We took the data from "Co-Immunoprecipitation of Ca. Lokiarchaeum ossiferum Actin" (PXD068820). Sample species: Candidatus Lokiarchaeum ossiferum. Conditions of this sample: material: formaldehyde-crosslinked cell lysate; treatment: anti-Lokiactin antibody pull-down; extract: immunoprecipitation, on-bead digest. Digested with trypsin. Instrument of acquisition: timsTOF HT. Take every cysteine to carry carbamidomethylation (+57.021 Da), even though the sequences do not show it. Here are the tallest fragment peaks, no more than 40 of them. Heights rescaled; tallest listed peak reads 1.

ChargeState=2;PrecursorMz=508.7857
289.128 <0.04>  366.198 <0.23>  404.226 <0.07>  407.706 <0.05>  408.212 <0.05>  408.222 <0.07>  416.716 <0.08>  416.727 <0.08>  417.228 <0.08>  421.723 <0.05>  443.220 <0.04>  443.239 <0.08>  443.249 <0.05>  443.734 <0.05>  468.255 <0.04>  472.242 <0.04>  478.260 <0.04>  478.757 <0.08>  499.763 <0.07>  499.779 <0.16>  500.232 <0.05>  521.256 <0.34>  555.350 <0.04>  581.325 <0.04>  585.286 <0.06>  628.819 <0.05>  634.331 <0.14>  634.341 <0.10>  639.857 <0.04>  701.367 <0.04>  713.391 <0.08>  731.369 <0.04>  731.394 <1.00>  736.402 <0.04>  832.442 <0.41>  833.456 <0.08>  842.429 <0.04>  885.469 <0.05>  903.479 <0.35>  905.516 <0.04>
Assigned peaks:
y5 521.26
y6 634.34
y7 731.39
y7^2 366.20
y8 832.44
y8^2 416.73
y9 903.48
y8-17^2 408.21
y9-18 885.47
y9-18^2 443.24
y9-17^2 443.73
p-18^2 499.78
int(PISATD) 585.29
y8^2+i 417.23
Best hit: IATPISATDK, almost certain
Elemental formula: C44H77N11O16
Monoisotopic mass: 1015.5550 Da
Backbone bonds with an ion: 5 of 9
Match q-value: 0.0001
Taxon: Candidatus Lokiarchaeum
Order not shown by the fragments: S6-K10